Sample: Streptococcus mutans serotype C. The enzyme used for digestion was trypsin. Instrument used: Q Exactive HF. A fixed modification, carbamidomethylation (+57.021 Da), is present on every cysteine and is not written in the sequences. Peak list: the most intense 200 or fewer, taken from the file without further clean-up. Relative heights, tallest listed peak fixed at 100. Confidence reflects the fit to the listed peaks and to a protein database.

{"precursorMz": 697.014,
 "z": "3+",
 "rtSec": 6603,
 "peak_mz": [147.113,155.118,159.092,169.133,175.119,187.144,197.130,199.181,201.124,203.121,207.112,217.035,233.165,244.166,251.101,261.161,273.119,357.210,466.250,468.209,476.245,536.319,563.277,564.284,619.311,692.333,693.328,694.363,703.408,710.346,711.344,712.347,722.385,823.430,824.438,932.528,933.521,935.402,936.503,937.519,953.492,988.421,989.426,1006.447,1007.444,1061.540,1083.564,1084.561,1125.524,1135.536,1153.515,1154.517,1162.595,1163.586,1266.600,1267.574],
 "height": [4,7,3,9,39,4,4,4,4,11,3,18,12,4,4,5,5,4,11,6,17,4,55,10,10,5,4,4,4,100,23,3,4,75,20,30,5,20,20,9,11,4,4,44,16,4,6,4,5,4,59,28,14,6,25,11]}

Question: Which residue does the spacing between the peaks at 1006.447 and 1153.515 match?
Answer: Here the gap is 147.068, a match for phenylalanine (F) with its residue mass of 147.068.

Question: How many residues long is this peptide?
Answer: Number of residues: 18.

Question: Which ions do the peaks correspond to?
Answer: 175.12 y(1) +R, 476.25 y(4) +SVD, 563.28 y(5) +S, 710.35 y(6) +F, 823.43 y(7) +I, 357.21 b(3) +KLD, 619.31 b(5) +FD, 935.40 b(8) +SND, 468.21 b(8)²⁺, 1006.45 b(9) +A, 1153.52 b(10) +F, 1266.60 b(11) +I, 273.12 y(2)-NH3, 692.33 y(6)-H2O, 989.43 b(9)-NH3, 1125.52 a(10), 233.17 int FI-CO, 261.16 int FI, 564.28 y(5) 13C, 711.34 y(6) 13C, 712.35 y(6) 13C2, 824.44 y(7) 13C, 1007.44 b(9) 13C, 1154.52 b(10) 13C

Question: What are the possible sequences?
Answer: KLDFDSNDAFIIFSSVDR
Confidence in the match: confident, 99%